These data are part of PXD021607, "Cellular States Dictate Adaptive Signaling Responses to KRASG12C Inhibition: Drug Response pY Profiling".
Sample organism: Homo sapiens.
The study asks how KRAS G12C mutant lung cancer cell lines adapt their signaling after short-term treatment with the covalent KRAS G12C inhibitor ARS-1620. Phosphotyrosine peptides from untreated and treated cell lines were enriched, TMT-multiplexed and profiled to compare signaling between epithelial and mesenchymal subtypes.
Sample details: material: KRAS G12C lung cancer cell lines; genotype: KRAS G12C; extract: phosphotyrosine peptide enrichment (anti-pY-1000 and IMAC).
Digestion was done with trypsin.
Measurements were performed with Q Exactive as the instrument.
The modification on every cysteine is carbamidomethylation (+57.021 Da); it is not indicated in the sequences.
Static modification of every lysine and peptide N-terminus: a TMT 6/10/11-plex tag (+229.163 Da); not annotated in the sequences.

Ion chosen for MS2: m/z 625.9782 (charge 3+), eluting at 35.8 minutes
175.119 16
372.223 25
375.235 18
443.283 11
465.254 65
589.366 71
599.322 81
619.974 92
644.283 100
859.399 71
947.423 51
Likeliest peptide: GGVGSRADY[+79.9663]DTLSLR (probable)
Modified residues: phosphorylation on Y9
Precursor error: +2.0 ppm
Intensity explained: 75%
Cleavages seen: 6 of 14
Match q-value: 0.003
Protein match: Plakophilin-3 (PKP3, Q9Y446)
Location: 168-182
Species: Homo sapiens
Observed mass: 1874.913 Da
Residues whose order the peaks leave open: G1-V3, G4-R6, A7-D8, Y9-D10, T11-L12, S13-L14
Labelled peaks: 175.119 [y1], 372.223 [b6++], 375.235 [y3], 443.283 [b3], 465.254 [b8++], 589.366 [y5], 619.974 [prec-H2O+++], 644.283 [b10++], 947.423 [y7]